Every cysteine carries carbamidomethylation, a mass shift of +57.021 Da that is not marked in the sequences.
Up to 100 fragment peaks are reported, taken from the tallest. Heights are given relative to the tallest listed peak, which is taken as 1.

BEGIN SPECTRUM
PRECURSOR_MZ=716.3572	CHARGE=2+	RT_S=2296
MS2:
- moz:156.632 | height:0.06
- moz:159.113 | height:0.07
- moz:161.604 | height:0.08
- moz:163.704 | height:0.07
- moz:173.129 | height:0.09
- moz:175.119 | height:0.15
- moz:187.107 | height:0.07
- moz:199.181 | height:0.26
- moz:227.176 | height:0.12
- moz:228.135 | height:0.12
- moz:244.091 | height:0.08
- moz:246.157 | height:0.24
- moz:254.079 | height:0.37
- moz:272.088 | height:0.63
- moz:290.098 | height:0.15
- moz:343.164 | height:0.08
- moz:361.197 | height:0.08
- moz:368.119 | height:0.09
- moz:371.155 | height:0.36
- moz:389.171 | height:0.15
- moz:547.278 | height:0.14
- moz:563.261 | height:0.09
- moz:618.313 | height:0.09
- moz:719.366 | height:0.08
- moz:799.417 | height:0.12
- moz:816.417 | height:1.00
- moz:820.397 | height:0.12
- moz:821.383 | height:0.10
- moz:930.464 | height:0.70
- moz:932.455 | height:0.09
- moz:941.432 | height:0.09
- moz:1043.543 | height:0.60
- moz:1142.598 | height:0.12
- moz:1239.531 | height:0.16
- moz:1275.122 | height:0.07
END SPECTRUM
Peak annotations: y_1 +R at 175.119 | y_2 +W at 361.197 | y_3 +W at 547.278 | y_4 +A at 618.313 | y_5 +T at 719.366 | y_6 +P at 816.417 | y_7 +N at 930.464 | y_8 +L at 1043.543 | y_9 +V at 1142.598 | b_3 +DSS at 290.098 | b_4 +V at 389.171 | b_3-H2O at 272.088 | b_4-H2O at 371.155 | internal SV-CO at 159.113 | internal SV at 187.107 | internal LN at 228.135
Peptide call: DSSVLNPTAWWR - 0.99
PTMs: none; Molecular formula: C65H94N18O19; Calculated mass: 1430.6943 Da; Precursor error: +3.9 ppm; Matched intensity: 65%; Bonds covered: 9 of 11; Order taken from the database: D1-S3

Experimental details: Experimental condition: organism: Plasmodium falciparum; strain: NF54; extract: streptavidin pull-down of biotinylated proteins; method: nanoLC-MS/MS Orbitrap Exploris 480 DDA positive mode. Enzyme used for proteolysis: trypsin. Method used for fragmentation: HCD.